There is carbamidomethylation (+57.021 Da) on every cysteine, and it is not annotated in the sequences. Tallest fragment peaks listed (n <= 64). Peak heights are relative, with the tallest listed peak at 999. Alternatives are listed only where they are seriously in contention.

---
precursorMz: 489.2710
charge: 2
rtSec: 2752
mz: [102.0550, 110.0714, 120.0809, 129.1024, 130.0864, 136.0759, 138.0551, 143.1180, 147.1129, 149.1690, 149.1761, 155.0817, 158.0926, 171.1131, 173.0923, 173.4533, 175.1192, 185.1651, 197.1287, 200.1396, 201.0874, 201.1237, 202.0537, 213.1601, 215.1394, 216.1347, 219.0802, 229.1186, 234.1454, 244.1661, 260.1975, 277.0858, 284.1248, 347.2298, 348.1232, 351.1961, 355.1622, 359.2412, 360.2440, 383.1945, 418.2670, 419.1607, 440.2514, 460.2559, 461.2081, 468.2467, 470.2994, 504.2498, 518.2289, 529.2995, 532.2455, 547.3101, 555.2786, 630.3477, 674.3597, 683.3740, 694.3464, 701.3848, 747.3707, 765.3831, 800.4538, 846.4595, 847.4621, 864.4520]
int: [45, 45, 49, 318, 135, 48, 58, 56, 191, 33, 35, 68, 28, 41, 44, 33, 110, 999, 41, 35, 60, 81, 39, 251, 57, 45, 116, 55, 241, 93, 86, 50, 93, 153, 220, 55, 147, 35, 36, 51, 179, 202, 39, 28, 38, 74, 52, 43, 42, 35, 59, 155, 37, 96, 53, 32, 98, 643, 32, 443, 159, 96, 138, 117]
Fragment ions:
* 147.1129 = y1 +K
* 234.1454 = y2 +S
* 347.2298 = y3 +L
* 418.2670 = y4 +A
* 547.3101 = y5 +E
* 694.3464 = y6 +M(ox)
* 765.3831 = y7 +A
* 383.1945 = y7²⁺
* 864.4520 = y8 +V
* 213.1601 = b2 +IV
* 129.1024 = y1-H2O
* 130.0864 = y1-NH3
* 216.1347 = y2-H2O
* 201.1237 = y4-NH3²⁺
* 529.2995 = y5-H2O
* 630.3477 = y6-CH4SO
* 701.3848 = y7-CH4SO
* 747.3707 = y7-H2O
* 351.1961 = y7-CH4SO²⁺
* 800.4538 = y8-CH4SO
* 185.1651 = a2
* 143.1180 = int(VA-CO)
* 171.1131 = int(VA)
* 173.0923 = int(EA-CO)
* 201.0874 = int(EA)
* 219.0802 = int(AM(ox))
* 277.0858 = int(M(ox)E)
* 348.1232 = int(AM(ox)E)
* 419.1607 = int(AM(ox)EA)
* 461.2081 = int(M(ox)EAL)
* 102.0550 = immonium E
Sequences that fit:
1. IVAM(ox)EALSK (strong, 85%)
2. LVAM(ox)EALSK (very weak, 15%)
Mass alone cannot separate the I and L versions.
Modified residues: oxidation on M4 | Precursor mass error: +1.2 ppm | Backbone bonds with an ion: 8 of 8 | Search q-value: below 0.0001 | Protein: Small ribosomal subunit protein bS16 (rpsP, Q8RDV8) | Taxon: Fusobacterium nucleatum

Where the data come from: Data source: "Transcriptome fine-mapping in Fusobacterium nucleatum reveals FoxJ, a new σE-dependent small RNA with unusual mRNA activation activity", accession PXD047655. Material from Fusobacterium nucleatum subsp. nucleatum ATCC 23726 was analysed. Recorded for this sample: strain: ATCC 23726; material: cells; genome: NZ_CP028109.1. Peptides were generated by digestion with trypsin. Which instrument and fragmentation? Orbitrap Fusion and HCD.